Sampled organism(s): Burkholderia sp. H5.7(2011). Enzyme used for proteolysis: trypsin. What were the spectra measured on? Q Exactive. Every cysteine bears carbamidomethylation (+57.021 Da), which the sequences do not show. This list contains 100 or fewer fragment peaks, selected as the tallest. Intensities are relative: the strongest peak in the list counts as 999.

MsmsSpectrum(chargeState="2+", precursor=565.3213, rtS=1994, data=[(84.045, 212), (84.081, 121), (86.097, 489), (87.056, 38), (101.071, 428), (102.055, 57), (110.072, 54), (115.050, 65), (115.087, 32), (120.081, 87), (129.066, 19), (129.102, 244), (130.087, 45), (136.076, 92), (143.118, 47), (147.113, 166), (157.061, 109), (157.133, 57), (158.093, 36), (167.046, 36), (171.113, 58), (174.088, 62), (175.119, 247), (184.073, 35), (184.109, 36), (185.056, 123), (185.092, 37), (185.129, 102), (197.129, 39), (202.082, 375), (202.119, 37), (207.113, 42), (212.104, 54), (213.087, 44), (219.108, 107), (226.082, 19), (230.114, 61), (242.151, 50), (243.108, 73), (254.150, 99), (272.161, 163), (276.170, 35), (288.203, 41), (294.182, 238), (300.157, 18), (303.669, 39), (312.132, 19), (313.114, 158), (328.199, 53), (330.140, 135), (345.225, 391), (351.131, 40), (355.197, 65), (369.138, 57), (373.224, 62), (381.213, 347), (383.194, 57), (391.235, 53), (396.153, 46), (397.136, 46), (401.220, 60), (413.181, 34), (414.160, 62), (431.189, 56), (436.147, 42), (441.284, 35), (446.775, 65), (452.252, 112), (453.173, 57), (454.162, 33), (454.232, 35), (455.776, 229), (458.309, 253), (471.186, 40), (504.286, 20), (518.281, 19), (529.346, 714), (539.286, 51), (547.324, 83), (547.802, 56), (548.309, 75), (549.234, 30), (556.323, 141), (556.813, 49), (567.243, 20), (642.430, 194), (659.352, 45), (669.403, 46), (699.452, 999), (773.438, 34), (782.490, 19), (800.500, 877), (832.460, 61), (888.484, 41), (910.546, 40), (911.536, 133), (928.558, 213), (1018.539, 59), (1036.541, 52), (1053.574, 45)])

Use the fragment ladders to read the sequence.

The uncharged mass of the precursor at m/z 565.3213 (2+) is 1128.628 Da.

From a start of water plus a proton (19.018), the y ions read from the C-terminal end:
y1 175.119: +156.101 = R
y2 288.203: +113.084 = L/I
y3 345.225: +57.022 = G
y4 458.309: +113.084 = L/I
y5 529.346: +71.037 = A
y6 642.430: +113.084 = L/I
y7 699.452: +57.022 = G
y8 800.500: +101.048 = T
y9 928.558: +128.058 = Q
Last y ion to MH+: 201.08 = tentatively N + S, order unknown

b series, reading in from the N-terminus, initial value a proton (1.007):
b2 202.082: +201.075 = tentatively N + S, order unknown
b3 330.140: +128.058 = Q
b4 431.189: +101.049 = T

So far the sequence reads [gap 201.075]QTGLALGLR, with masses in place of the unread parts. Each L may be isoleucine.

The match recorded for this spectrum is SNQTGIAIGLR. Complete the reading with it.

SN accounts for the 201.075 gap (calc. 201.075).
Total: 1128.625 Da calculated, 1128.628 Da from the precursor.

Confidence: 0.99
Explained peaks: y1 (175.119) | y2 (288.203) | y3 (345.225) | y4 (458.309) | y5 (529.346) | y6 (642.430) | y7 (699.452) | y8 (800.500) | y9 (928.558) | b2 (202.082) | b3 (330.140) | b4 (431.189) | y1-NH3 (158.093) | y3-NH3 (328.199) | y4-NH3 (441.284) | y8-H2O (782.490) | y9-H2O (910.546) | y9-NH3 (911.536) | y9-H2O^2 (455.776) | b2-H2O (184.073) | b2-NH3 (185.056) | b3-H2O (312.132) | b3-NH3 (313.114) | b4-H2O (413.181) | b4-NH3 (414.160) | b5-NH3 (471.186) | a2 (174.088) | int IA-CO (157.133) | int IA (185.129) | int QT-CO (202.119) | int QT-H2O (212.104) | int QT (230.114) | int GIA (242.151) | int NQ (243.108) | int TGI-H2O (254.150) | int TGI (272.161) | immonium Q-NH3 (84.045) | immonium L/I (86.097) | immonium N (87.056) | immonium Q (101.071)
Probable second peptide in the scan: IGEYLGVQPR, charge 2, m/z 566.31; its peaks: b2 (171.113) | b3 (300.157) | y5 (556.323) | y6 (669.403) | y9 (1018.539)